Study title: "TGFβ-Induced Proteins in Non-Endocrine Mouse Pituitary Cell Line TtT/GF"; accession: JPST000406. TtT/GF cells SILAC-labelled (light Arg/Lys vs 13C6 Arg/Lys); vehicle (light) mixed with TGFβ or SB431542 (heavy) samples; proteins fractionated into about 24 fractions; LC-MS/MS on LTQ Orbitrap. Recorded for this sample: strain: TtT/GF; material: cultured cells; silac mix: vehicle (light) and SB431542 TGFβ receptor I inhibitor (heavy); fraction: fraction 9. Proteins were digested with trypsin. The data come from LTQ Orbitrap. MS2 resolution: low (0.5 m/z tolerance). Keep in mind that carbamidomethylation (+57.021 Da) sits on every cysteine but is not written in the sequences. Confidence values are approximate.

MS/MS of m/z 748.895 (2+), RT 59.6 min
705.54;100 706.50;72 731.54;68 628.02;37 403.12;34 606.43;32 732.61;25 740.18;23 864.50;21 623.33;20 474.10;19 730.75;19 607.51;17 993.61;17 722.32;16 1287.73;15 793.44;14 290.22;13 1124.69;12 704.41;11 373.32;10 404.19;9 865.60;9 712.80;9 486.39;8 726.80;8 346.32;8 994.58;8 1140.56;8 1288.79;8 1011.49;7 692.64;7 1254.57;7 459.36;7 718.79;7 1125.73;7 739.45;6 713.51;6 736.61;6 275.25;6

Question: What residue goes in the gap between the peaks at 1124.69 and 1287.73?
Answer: The gap amounts to 163.04; the matching residue is tyrosine (Y) at residue mass 163.06.

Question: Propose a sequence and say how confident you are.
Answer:
1. LENFEAAVHLYGK[Label:13C(6)]	0.99

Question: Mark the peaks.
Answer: 373.32 = y3; 486.39 = y4; 623.33 = y5; 793.44 = y7; 864.50 = y8; 993.61 = y9; 1140.56 = y10; 628.02 = y11 2+; 692.64 = y12 2+; 704.41 = b6; 1011.49 = b9; 1124.69 = b10; 1287.73 = b11; 606.43 = y5-NH3; 740.18 = precursor-H2O 2+; 865.60 = y8 isotope; 994.58 = y9 isotope; 1125.73 = b10 isotope; 1288.79 = b11 isotope

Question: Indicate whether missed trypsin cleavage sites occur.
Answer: Missed sites: 0.

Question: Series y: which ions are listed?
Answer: y3, y4, y5, y7, y8, y9, y10, y11 and y12.

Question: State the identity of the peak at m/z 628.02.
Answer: That's y11 2+ at m/z 628.02, in other words the last 11 residues (NFEAAVHLYGK), charge 2+.